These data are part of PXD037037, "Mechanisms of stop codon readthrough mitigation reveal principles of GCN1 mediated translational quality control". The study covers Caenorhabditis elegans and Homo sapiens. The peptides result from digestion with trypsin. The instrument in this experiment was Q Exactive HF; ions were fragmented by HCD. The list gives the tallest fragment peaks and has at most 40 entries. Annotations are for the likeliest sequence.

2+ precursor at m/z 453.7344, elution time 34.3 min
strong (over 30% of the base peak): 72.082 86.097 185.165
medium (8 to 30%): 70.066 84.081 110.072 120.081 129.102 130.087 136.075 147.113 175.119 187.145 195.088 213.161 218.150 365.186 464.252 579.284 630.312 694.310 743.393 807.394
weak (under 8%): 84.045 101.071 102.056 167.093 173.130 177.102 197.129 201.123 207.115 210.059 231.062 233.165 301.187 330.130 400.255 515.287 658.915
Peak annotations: 147.11 [y1 +K]; 218.15 [y2 +A]; 365.19 [y3 +M[+15.9949]]; 464.25 [y4 +V]; 579.28 [y5 +D]; 694.31 [y6 +D]; 807.39 [y7 +L]; 213.16 [b2 +VL]; 129.10 [y1-H2O]; 130.09 [y1-NH3]; 201.12 [y2-NH3]; 301.19 [y3-CH4SO]; 400.26 [y4-CH4SO]; 515.29 [y5-CH4SO]; 630.31 [y6-CH4SO]; 743.39 [y7-CH4SO]; 185.17 [a2]; 231.06 [internal DD]; 330.13 [internal DDV]; 72.08 [V immonium]; 84.08 [K-NH3 immonium]; 86.10 [L/I immonium]
Best hit: VLDDVM[+15.9949]AK (99%)
Mods: oxidation on M6 | Molecular formula: C38H67N9O14S | Theoretical neutral mass: 905.4528 Da | Mass error: +1.6 ppm | Explained intensity: 77% | Bonds covered: 7 of 7 | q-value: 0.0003 | Stretches of unproven order: none